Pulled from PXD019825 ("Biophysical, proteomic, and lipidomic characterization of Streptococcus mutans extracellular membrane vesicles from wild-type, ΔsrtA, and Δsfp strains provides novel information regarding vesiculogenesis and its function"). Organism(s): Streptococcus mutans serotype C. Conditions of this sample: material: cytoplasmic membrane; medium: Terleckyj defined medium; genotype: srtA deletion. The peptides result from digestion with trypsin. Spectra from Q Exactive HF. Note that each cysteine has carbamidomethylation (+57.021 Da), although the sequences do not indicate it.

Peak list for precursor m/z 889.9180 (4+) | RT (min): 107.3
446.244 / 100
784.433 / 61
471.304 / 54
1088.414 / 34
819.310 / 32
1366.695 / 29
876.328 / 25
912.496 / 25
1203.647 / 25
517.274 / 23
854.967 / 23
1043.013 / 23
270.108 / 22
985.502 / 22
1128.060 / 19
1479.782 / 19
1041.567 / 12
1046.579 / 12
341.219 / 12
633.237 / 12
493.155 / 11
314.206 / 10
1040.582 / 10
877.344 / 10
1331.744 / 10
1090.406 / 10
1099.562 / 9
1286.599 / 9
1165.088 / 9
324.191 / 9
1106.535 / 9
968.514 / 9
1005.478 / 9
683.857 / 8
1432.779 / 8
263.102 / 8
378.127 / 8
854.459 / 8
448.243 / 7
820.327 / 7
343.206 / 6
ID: M[Oxidation]PMQEWGPDLTGIDFDDIIYYQKPTDKPAR
How sure: 0.65
Lower-ranked matches: MPM[Oxidation]QEWGPDLTGIDFDDIIYYQKPTDKPAR [0.25]
Neutral mass: 3555.643 Da
Peak annotations for the first candidate: 263.102 is internal DF; 270.108 is internal GPD; 343.206 is y3; 378.127 is internal DFD; 471.304 is y4; 493.155 is internal DFDD; 517.274 is internal YQKP; 633.237 is b5; 683.857 is y11^2+; 784.433 is y7; 819.310 is b6; 854.459 is y14^2+; 876.328 is b7; 985.502 is y16^2+; 1040.582 is y9; 1043.013 is y17^2+; 1088.414 is b9; 1099.562 is y18^2+; 1128.060 is y19^2+; 1203.647 is y10; 1366.695 is y11; 1479.782 is y12